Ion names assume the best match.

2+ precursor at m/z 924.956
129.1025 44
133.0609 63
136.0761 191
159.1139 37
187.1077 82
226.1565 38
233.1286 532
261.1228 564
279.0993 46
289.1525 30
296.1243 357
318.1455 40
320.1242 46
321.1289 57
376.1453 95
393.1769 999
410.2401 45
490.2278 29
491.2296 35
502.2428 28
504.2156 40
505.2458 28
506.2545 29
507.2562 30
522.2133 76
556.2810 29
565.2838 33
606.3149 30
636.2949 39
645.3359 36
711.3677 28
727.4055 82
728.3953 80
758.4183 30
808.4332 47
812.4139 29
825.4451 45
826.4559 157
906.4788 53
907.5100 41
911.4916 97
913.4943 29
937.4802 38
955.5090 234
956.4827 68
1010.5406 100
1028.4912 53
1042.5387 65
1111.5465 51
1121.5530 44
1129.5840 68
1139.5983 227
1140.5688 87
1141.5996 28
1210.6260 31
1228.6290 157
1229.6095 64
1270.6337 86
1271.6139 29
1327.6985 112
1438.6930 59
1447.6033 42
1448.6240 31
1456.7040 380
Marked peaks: {"y1": 133.06, "Y immonium": 136.08, "a2": 159.11, "b2": 187.11, "PK internal": 226.16, "PY-CO internal": 233.13, "PY internal": 261.12, "y2-NH3": 279.10, "y2": 296.12, "b3": 318.15, "y3-NH3": 376.15, "y3": 393.18, "PSPK internal": 410.24, "b5": 502.24, "y4-H2O": 504.22, "b10-NH3(2+)": 506.25, "y4": 522.21, "b11-H2O(2+)": 556.28, "b11(2+)": 565.28, "b12-NH3(2+)": 606.31, "b7": 727.41, "b8-H2O": 808.43, "b8": 826.46, "b9": 913.49, "b10": 1028.49, "b11-H2O": 1111.55, "b11": 1129.58, "b12-H2O": 1210.63, "b12": 1228.63, "b13": 1327.70, "b14-H2O": 1438.69, "b14": 1456.70}
Sequence: SVMPSPKVSDTVVEPYN, confident
PTMs: none | Calculated mass: 1847.8975 Da | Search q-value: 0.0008 | Residues the ladder does not order: S1-V2, P4-S5, P6-K7

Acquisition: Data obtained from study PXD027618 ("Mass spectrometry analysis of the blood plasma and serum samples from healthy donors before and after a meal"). Material from Homo sapiens was analysed. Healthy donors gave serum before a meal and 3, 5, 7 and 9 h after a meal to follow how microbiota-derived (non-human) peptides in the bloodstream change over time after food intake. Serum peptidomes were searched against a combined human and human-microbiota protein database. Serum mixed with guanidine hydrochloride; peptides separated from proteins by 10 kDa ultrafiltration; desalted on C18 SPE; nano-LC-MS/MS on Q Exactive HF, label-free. Sample conditions: material: blood serum; clinical group: healthy; extract: endogenous peptides (below 10 kDa ultrafiltrate, C18 desalted). Proteolytic digestion was not part of the sample preparation. The instrument in this experiment was Q Exactive HF.